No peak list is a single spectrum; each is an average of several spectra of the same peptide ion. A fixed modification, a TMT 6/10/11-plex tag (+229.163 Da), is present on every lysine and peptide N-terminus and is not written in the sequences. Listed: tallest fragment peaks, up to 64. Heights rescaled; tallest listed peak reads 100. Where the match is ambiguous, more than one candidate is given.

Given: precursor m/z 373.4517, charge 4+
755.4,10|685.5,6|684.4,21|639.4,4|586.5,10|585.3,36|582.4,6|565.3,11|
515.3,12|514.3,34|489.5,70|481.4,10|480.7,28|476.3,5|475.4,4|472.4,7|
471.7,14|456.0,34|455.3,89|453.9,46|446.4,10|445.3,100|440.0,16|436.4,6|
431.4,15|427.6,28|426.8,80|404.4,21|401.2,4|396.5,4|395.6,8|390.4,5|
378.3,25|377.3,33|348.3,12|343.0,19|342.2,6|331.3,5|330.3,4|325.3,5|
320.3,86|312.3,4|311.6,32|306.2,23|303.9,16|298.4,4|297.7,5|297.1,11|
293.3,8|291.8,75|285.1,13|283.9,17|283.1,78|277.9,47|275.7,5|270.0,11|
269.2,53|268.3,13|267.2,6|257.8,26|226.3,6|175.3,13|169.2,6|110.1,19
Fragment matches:
175.3,y1 +R
306.2,y2 +M
377.3,y3 +A
514.3,y4 +H
257.8,y4^2
585.3,y5 +A
293.3,y5^2
684.4,y6 +V
343.0,y6^2
755.4,y7 +A
426.8,y8^2 +P
455.3,y9^2 +G
303.9,y9^3
331.3,b1 +T
445.3,b2 +N
582.4,b3 +H
291.8,b3^2
639.4,b4 +G
320.3,b4^2
404.4,b6^2 +PA
453.9,b7^2 +V
489.5,b8^2 +A
565.3,b3-17
110.1,imm. H
446.4,b2 iso1
515.3,y4 iso1
586.5,y5 iso1
685.5,y6 iso1
Peptide candidates:
- TNHGPAVAHAMR, 99%
Calculated mass: 1489.7775 Da | Backbone bonds with an ion: 11 of 11

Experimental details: The origin of the sample is Zea mays. The technique used to fragment the peptides was CID. Low-resolution MS/MS; allow 0.5 m/z on fragment masses.